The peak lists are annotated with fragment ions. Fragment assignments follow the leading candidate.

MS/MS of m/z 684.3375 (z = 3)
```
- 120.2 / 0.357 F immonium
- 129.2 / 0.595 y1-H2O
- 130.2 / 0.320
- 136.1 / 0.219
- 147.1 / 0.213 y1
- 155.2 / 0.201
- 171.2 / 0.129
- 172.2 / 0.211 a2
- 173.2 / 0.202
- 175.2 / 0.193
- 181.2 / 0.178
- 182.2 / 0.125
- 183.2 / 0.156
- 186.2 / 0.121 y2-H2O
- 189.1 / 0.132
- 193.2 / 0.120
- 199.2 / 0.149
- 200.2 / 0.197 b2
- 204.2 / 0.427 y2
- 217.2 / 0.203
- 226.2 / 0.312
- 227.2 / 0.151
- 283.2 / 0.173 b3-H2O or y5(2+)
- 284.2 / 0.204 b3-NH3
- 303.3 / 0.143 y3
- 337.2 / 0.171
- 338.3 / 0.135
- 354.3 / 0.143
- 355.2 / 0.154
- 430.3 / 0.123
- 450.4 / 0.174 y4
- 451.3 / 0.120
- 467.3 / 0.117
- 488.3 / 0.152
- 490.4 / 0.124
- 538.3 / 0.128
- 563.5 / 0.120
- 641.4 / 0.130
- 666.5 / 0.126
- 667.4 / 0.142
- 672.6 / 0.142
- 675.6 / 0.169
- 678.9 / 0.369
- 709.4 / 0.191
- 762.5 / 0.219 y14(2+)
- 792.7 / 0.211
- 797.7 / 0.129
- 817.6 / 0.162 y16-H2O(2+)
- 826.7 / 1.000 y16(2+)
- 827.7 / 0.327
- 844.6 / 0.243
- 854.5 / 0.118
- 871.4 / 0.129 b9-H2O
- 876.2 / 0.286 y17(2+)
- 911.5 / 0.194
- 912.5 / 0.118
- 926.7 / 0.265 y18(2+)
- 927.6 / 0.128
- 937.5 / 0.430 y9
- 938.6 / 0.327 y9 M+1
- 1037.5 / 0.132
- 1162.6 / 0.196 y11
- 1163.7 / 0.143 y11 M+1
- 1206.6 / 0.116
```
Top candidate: QATVGAC(cam)NSPKPGAFDFVGK
Assignment confidence: almost certain
Modifications: carbamidomethylation on C7
Calculated mass: 2049.9942 Da
Matched intensity: 45%
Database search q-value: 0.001
From protein: ACB domain-containing protein (A0A913XWQ9)
Position in protein: 61-80
Observed mass: 2049.991 Da
Residues whose order the peaks leave open: Q1-A2, G5-A6, C7-S9, P10-K11, P12-D16

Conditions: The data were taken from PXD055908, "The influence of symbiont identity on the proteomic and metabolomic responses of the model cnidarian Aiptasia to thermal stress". In terms of species, the sample is from Exaiptasia diaphana. Recorded for this sample: material: host tissue fraction (symbionts removed). Enzyme used for proteolysis: trypsin. How were the spectra acquired? On Orbitrap Fusion Lumos, using HCD. Low-resolution MS/MS; allow 0.5 m/z on fragment masses.